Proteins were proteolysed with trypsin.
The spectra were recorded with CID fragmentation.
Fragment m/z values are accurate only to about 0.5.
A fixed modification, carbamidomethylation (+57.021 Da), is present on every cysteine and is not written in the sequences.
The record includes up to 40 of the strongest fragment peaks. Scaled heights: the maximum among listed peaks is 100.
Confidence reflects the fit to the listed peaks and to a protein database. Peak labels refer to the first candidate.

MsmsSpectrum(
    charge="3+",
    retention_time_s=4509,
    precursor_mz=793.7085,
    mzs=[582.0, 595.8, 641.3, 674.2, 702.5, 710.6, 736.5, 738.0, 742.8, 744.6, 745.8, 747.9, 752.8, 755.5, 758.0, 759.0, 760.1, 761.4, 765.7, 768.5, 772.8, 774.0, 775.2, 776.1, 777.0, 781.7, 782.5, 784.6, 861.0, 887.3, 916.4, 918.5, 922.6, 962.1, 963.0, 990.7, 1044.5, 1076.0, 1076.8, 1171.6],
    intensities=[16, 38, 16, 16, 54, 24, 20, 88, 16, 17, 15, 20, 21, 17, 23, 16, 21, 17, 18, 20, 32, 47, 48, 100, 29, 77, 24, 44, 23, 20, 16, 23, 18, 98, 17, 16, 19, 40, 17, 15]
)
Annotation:
641.3 → b(6)-H2O
674.2 → y(11)++
702.5 → y(12)++
738.0 → y(13)++
765.7 → b(14)++
861.0 → y(15)++
887.3 → b(8)-H2O
918.5 → y(16)++
922.6 → b(17)++
962.1 → y(17)++
1076.0 → y(19)++
1171.6 → b(11)-H2O
Peptide call: EVDISDFVAGRPEDEALDVM[+15.9949]R (confidence 0.99)
Monoisotopic mass: 2378.1060 Da
Error: -1.0 ppm
Explained intensity: 35%
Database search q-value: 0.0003
Neutral mass: 2378.104 Da
Residues whose order the peaks leave open: E1-V2, D3-I4, F7-V8, R11-D14, E15-L17, D18-R21